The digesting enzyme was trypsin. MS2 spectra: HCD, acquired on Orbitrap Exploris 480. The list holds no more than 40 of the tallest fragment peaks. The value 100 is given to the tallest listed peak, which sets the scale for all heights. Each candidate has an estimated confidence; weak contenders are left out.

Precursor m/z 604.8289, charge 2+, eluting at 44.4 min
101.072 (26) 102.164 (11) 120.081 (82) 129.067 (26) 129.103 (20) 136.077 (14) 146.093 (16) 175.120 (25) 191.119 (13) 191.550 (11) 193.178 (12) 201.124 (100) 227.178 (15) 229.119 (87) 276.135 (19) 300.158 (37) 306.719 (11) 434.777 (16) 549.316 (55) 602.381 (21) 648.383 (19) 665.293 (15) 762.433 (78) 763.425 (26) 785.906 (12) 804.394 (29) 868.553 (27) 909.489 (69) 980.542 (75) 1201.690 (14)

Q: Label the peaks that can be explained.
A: 175.12 -> y_1, 549.32 -> y_4, 648.38 -> y_5, 762.43 -> y_6, 909.49 -> y_7, 980.54 -> y_8, 229.12 -> b_2, 300.16 -> b_3, 201.12 -> a_2, 120.08 -> immonium F

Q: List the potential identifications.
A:
1. DLAFNVFNLR: 99%

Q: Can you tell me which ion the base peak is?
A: The peak at m/z 201.124 is the ion a_2, which here means the first 2 residues (DL), charge 1+, minus CO.

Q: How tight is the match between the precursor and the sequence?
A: Theoretical m/z 604.8248; mass error +6.9 ppm.

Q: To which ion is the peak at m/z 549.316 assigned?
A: That peak, m/z 549.316, is y_4: the last 4 residues (FNLR), charge 1+.